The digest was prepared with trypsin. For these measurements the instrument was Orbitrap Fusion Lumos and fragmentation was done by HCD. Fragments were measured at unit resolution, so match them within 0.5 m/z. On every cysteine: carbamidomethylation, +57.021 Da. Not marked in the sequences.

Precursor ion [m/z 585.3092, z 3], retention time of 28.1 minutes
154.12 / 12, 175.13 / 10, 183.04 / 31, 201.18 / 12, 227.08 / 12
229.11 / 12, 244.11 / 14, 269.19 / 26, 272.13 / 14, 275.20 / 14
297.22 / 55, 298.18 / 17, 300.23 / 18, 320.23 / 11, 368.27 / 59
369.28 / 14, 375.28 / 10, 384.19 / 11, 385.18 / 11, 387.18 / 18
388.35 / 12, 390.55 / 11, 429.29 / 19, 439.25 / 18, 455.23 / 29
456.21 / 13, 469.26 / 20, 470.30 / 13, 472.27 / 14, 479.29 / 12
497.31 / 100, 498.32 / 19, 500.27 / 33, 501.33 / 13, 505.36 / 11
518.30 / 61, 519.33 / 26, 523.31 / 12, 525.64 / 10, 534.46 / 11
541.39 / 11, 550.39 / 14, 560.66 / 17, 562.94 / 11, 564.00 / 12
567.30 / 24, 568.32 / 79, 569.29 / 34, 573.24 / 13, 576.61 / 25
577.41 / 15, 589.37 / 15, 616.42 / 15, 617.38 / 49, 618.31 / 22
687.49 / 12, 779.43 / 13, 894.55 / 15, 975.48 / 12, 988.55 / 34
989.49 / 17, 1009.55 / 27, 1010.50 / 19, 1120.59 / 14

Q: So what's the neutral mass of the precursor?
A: 1752.906 Da, where the mass equals 3 times (m/z − 1.00728).

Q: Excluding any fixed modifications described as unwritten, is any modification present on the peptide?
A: No, none to report.

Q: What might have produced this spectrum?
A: RYPTVQDDYEVIKK [0.99]

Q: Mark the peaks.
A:
* 275.20 = y2
* 320.23 = b2
* 390.55 = y6++
* 479.29 = b8-H2O++ or y12+++
* 500.27 = b4-H2O
* 501.33 = b4-H2O isotope
* 505.36 = y8++
* 518.30 = b4
* 519.33 = b4 isotope
* 616.42 = y5
* 617.38 = b5
* 618.31 = b5 isotope
* 779.43 = y6
* 894.55 = y7
* 975.48 = b8
* 1009.55 = y8
* 1010.50 = y8 isotope
* 1120.59 = y9-NH3 or b9-H2O

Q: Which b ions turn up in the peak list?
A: b2, b4, b5 and b8.

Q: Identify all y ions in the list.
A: y2, y5, y6, y7 and y8.